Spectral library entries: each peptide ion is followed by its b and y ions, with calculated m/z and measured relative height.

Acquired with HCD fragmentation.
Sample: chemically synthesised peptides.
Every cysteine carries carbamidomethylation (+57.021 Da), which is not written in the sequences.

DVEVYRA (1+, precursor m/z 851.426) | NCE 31
215.103 29 b_2
246.156 9 y_2
344.145 82 b_3
409.219 12 y_3
443.214 37 b_4
508.288 38 y_4
736.399 100 y_6
762.378 21 b_6

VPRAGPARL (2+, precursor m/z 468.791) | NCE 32
132.102 97 y_1
197.128 13 b_2
353.230 25 b_3
370.730 28 y_7 2+
403.243 100 b_8 2+
419.256 53 y_8 2+
456.293 10 y_4
481.288 10 b_5
513.314 27 y_5
578.341 5 b_6
584.352 78 y_6
649.378 48 b_7
740.453 7 y_7

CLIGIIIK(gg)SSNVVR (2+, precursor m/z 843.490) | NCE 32
175.119 14 y_1
274.122 61 b_2
387.206 15 b_3
444.228 24 b_4
508.796 13 y_8 2+
557.312 16 b_5
661.363 30 y_6
670.396 10 b_6
706.933 10 y_12 2+
903.501 40 y_7
1016.585 68 y_8
1129.669 100 y_9
1242.753 13 y_10
1299.774 79 y_11
1412.858 36 y_12

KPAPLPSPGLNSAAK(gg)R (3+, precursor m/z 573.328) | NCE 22
226.155 9 b_2
297.192 6 b_3
323.685 12 y_5 2+
380.707 37 y_6 2+
417.257 15 y_2
423.248 18 b_9 2+
437.249 10 y_7 2+
479.790 48 b_10 2+
488.294 71 y_3
507.329 24 b_5
514.286 100 y_9 2+
536.811 54 b_11 2+
559.331 57 y_4
580.327 53 b_12 2+
606.328 17 y_11 2+
615.846 29 b_13 2+
646.363 65 y_5
691.414 57 b_7
711.397 10 y_13 2+
746.915 16 y_14 2+
760.406 84 y_6
795.442 17 y_15 2+
845.488 31 b_9
958.572 37 b_10
1072.615 9 b_11

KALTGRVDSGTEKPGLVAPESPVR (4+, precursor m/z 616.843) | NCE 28
175.119 11 y_1
342.687 50 y_6 2+
378.206 6 y_7 2+
421.248 17 b_8 2+
458.272 17 y_4
537.634 22 b_16 3+
561.319 44 y_11 2+
570.656 22 b_17 3+
587.315 6 y_5
594.335 50 b_18 3+
608.320 22 b_12 2+
613.327 28 y_18 3+
672.367 17 b_13 2+
684.367 100 y_6
718.050 22 y_21 3+
755.405 44 y_7
755.745 67 y_22 3+
779.424 83 y_23 3+
812.439 11 y_16 2+
854.473 22 y_8
855.481 17 b_17 2+
890.999 11 b_18 2+
1121.631 11 y_11